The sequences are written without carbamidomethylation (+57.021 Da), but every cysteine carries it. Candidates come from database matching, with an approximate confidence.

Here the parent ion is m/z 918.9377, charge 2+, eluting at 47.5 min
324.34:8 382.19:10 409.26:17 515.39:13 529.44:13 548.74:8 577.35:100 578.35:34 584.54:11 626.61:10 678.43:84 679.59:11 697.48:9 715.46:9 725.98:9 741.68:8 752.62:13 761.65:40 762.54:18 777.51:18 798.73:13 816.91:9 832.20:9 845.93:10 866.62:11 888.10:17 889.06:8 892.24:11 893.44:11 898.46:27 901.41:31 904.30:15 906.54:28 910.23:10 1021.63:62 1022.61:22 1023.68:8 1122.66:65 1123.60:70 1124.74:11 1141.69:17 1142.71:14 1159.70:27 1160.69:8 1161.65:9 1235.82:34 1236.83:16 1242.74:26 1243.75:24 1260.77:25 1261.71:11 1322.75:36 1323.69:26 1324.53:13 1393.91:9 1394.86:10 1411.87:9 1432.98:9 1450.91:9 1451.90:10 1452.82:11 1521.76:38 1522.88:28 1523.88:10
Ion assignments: 409.26: y3, 577.35: y5, 678.43: y6, 777.51: y7, 906.54: y8, 1021.63: y9, 1122.66: y10, 1235.82: y11, 1322.75: y12, 1393.91: y13, 1450.91: y14, 725.98: y14++, 1521.76: y15, 761.65: y15++, 515.39: b5, 715.46: b7, 1159.70: b11, 1260.77: b12, 1141.69: b11-H2O, 1242.74: b12-H2O, 697.48: b7-H2O or y13++, 910.23: p-H2O++, 578.35: y5 13C, 679.59: y6 13C, 1022.61: y9 13C, 1142.71: b11-H2O 13C, 1160.69: b11 13C, 1236.83: y11 13C, 1243.75: b12-H2O 13C, 1261.71: b12 13C, 1323.69: y12 13C, 1394.86: y13 13C, 1451.90: y14 13C, 1522.88: y15 13C
Top candidate: WEAGASLTDEVTPAFDK
Confidence in the match: 99%
Alternative assignments: nothing close
Modifications: none
Bond coverage: 12 of 16
Source protein: Amidohydrolase domain containing protein (ACA1_165810, L8HGR3)
Taxon: Acanthamoeba castellanii
Precursor neutral mass: 1835.861 Da
Order taken from the database: W1-E2, P13-A14, F15-K17

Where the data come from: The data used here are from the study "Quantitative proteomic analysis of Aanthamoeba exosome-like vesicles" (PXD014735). This one is from Acanthamoeba castellanii. Experimental condition: strain: ATCC 30010; material: extracellular vesicles from culture supernatant; medium: PYG medium (proteose peptone yeast extract glucose); extract: exosome-like vesicle protein, trypsin digest, desalted. Proteins were subjected to digestion with trypsin. Setup: LTQ Orbitrap, CID. Fragment tolerance: 0.5 m/z.